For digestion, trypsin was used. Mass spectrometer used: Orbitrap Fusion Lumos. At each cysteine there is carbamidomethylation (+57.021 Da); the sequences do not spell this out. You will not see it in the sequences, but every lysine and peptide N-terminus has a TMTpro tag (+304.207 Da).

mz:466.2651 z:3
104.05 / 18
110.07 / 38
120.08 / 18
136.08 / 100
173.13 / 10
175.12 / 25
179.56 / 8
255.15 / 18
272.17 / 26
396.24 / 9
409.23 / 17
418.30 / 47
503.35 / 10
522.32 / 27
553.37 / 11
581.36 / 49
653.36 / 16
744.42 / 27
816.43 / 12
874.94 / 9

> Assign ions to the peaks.
136.08: Imm-Y, 581.36: b2, 418.30: b1, 110.07: Imm-H, 744.42: b3, 522.32: y4, 272.17: y2, 175.12: y1, 255.15: y2-NH3, 104.05: Imm-M, 409.23: y3, 653.36: y5, 816.43: y6, 553.37: a2

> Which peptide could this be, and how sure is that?
#1 LYYMLHPR (99%)

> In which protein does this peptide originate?
Zinc finger matrin-type protein 4 (Zmat4, Q8BZ94), residues 44 to 51.